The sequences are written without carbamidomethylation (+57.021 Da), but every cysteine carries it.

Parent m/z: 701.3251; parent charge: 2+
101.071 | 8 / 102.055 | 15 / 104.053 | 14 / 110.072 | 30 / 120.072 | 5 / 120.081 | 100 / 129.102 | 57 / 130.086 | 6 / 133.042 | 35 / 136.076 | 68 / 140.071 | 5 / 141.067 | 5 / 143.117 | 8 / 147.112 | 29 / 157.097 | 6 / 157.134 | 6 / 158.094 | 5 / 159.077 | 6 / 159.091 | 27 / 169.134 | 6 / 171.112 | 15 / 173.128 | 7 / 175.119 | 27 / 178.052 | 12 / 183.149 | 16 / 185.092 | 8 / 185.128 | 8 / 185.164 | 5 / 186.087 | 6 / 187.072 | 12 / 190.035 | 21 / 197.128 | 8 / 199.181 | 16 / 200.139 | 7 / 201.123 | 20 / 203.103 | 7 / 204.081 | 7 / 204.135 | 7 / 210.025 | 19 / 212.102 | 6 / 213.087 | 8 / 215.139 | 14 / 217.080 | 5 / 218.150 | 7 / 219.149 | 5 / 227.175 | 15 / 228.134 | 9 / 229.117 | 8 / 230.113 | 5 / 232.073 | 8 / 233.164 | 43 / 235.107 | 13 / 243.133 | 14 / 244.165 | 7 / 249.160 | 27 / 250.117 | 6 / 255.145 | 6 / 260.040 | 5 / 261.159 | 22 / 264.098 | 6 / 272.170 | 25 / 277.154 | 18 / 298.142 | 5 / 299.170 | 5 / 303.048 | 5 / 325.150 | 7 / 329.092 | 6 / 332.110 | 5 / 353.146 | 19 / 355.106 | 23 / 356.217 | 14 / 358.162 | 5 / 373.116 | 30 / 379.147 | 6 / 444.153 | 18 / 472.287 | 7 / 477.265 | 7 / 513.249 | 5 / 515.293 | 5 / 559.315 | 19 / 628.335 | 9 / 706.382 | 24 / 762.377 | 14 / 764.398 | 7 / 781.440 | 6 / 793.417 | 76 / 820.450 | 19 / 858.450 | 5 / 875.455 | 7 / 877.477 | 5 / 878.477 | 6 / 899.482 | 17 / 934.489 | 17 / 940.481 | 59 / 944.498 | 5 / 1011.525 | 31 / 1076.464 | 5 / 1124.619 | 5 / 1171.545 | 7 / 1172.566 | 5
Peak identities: 102.055 [a_1] | 120.081 [F immonium] | 133.042 [C(cam) immonium] | 158.094 [y_1-NH3] | 175.119 [y_1] | 203.103 [a_2] | 213.087 [b_2-H2O] | 255.145 [y_2-NH3] | 272.170 [y_2] | 373.116 [b_3-H2O] | 444.153 [b_4-H2O] | 472.287 [y_4] | 559.315 [y_5] | 706.382 [y_6] | 793.417 [y_7] | 940.481 [y_8] | 1011.525 [y_9] | 1171.545 [y_10]
Proposed peptide: ETCAFSFSSLPR
Estimated probability: 99%
Chemical formula: C61H92N16O20S | Error: -2.7 ppm | Cleavages seen: 9 of 11 | Precursor neutral mass: 1400.636 Da | Peptide ends: one end was not made by the enzyme | Stretches of unproven order: E1-T2, S9-L10

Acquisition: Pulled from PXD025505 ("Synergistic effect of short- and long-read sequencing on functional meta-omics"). Experimental condition: organism: human gut metagenome; material: feces; clinical group: healthy; extract: protein fraction from sequential DNA/RNA/protein extraction, in-gel tryptic digest. Proteins were proteolysed with trypsin. Acquisition was done on Q Exactive HF.